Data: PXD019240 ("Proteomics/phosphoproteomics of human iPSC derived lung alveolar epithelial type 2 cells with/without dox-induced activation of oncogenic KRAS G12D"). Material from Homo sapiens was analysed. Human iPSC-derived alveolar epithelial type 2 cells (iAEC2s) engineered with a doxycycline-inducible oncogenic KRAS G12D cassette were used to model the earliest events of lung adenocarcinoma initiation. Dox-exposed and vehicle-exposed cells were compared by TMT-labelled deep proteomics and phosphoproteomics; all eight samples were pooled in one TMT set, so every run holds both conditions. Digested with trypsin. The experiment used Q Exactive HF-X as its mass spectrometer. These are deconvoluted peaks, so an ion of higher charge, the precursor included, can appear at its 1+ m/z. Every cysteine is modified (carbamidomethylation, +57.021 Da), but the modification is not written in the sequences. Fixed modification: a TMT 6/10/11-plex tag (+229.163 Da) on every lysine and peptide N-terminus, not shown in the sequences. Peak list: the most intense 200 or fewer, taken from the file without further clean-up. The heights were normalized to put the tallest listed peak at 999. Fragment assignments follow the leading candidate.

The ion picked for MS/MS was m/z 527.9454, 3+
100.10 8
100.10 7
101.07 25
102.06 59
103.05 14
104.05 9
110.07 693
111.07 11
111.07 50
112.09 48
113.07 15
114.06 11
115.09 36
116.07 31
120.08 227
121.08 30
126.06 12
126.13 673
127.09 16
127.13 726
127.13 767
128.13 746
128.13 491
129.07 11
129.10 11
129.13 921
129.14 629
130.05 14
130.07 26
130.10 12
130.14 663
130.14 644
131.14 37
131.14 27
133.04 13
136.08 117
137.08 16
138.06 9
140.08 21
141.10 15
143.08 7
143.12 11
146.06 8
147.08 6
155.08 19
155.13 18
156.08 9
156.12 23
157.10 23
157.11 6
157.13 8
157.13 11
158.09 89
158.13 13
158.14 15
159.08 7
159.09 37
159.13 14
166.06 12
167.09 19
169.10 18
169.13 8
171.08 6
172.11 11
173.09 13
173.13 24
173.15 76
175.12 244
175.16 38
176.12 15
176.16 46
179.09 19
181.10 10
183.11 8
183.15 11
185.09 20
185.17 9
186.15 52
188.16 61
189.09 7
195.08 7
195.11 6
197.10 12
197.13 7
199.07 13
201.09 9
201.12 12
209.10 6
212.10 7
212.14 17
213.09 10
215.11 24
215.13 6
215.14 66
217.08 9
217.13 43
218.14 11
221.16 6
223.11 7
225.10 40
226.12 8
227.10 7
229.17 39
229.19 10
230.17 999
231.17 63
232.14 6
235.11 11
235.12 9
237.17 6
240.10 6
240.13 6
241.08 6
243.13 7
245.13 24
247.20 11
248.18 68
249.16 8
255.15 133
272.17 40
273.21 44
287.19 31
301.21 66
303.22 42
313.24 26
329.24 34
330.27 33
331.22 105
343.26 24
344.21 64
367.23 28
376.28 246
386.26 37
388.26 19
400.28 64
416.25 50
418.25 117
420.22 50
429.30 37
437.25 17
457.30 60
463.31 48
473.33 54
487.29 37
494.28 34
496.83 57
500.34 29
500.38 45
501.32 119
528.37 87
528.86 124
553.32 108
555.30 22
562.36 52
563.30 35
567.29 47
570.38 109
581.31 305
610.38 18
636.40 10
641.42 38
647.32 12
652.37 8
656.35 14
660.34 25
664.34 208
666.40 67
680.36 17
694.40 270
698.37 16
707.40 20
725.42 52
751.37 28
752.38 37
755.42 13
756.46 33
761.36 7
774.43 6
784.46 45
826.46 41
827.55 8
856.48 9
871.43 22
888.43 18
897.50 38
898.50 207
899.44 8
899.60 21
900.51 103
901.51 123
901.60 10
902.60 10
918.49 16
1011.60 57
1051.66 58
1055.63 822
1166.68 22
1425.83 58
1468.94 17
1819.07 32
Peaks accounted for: [(230.17, "whole tag"), (129.13, "reporter"), (127.13, "reporter"), (128.13, "reporter"), (127.13, "reporter"), (110.07, "Imm-H"), (126.13, "reporter"), (130.14, "reporter"), (130.14, "reporter"), (129.14, "reporter"), (128.13, "reporter"), (581.31, "b3"), (694.40, "b4"), (175.12, "y1"), (120.08, "Imm-F"), (664.34, "y6"), (418.25, "b2"), (136.08, "Imm-Y"), (553.32, "a3"), (331.22, "b1"), (158.09, "y1-NH3"), (666.40, "a4"), (231.17, "whole tag iso1"), (111.07, "Imm-H iso1"), (420.22, "y4"), (112.09, "Imm-R-NH3"), (567.29, "y5"), (303.22, "a1"), (131.14, "reporter"), (563.30, "b3-H2O"), (121.08, "Imm-F iso1"), (751.37, "y7"), (131.14, "reporter"), (215.11, "y2-NH3"), (888.43, "y8"), (918.49, "b6"), (137.08, "Imm-Y iso1"), (176.12, "y1 iso1"), (647.32, "y6-NH3"), (157.11, "y1-H2O"), (232.14, "y2")]
Potential peptides: {"TSYLHSPFSTGR": "99%"}
Mods: only the fixed ones
Molecular formula: C68[13C]4H109N18[15N]O21
Error: -0.4 ppm
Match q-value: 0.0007
Organism: Homo sapiens
Precursor neutral mass: 1580.814 Da
Residues the ladder does not order: S9-T10